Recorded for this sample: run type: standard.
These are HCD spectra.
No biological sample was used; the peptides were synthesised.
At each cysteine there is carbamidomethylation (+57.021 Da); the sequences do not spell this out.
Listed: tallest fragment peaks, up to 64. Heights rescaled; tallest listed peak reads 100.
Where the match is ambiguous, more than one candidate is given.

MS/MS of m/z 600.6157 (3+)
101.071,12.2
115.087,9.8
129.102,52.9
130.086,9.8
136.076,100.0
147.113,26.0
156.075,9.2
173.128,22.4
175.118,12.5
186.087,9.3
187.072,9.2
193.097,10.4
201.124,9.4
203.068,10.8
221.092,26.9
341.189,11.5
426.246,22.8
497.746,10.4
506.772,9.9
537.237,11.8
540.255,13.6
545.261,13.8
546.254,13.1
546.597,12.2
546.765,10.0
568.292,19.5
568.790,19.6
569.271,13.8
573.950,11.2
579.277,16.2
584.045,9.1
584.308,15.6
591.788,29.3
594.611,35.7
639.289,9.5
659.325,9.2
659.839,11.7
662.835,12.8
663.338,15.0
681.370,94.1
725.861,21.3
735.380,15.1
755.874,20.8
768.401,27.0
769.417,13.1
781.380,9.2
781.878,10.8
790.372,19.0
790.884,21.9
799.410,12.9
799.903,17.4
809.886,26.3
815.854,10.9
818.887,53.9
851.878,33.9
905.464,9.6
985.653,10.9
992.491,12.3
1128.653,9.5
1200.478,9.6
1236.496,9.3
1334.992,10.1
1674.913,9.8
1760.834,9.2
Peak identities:
136.076: imm(Y)
681.370: y7
818.887: y16++
594.611: parent-H2O+++
768.401: y8
221.092: b2
809.886: y16-H2O++
426.246: y4
725.861: y14++
790.372: y15++
584.308: y6
175.118: y1
992.491: y10
101.071: imm(Q)
659.839: y13-NH3++
341.189: y7++
781.878: y15-H2O++ iso1
203.068: internal DS
193.097: a2
905.464: y9
187.072: internal GE
781.380: y15-H2O++
Ranked matches:
#1 YGEDSQKSHSPGTPGPR - firm
Calculated mass: 1798.8234 Da | Precursor mass error: +1.0 ppm | Cleavages seen: 10 of 16 | Residues whose order the peaks leave open: D4-K7, G12-T13, P14-P16